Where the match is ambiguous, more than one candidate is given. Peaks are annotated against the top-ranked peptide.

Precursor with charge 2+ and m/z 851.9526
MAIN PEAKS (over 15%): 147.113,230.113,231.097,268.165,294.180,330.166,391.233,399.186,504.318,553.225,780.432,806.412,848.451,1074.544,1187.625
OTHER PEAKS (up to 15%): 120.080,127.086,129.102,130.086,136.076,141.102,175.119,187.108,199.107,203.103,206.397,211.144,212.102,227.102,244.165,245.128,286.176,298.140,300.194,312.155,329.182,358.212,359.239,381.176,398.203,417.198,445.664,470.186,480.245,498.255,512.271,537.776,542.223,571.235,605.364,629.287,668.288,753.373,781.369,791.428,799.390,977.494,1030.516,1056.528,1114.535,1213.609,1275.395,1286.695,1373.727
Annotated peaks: 120.080 [imm. F], 129.102 [y1-H2O], 130.086 [y1-NH3], 147.113 [y1], 187.108 [internal VS], 199.107 [internal TP], 203.103 [a2], 211.144 [internal LP], 227.102 [internal PE], 231.097 [b2], 268.165 [internal VSV-H2O], 286.176 [internal VSV], 294.180 [y2], 300.194 [internal SVL], 312.155 [b3-H2O], 330.166 [b3], 358.212 [internal PLF], 399.186 [b4-H2O], 417.198 [b4], 470.186 [internal PEGGE], 480.245 [y9-H2O(2+)], 498.255 [b5-H2O], 504.318 [y4], 537.776 [y10(2+)], 571.235 [internal PEGGET], 605.364 [y5], 791.428 [y7], 848.451 [y8], 977.494 [y9], 1056.528 [y10-H2O], 1074.544 [y10], 1187.625 [y11], 1286.695 [y12], 1373.727 [y13]
Call: TQ(+0.98)VSVLPEGGETPLFK (99%)
Mods: deamidation on Q2 | Chemical formula: C77H123N17O26 | Calculated mass: 1701.8825 Da | Intensity explained: 66% | Protein match: Gelsolin (GSN, P06396) | Residues: 375-390 | Species: Homo sapiens | Precursor neutral mass: 1701.891 Da

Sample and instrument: Material from Homo sapiens was analysed. Experimental condition: clinical group: histologically normal; time: adult; material: heart; extract: basic reversed-phase peptide fractionation; method: basic reversed-phase fractionation, LTQ Orbitrap Elite; fraction: 11. Dissociation method: HCD.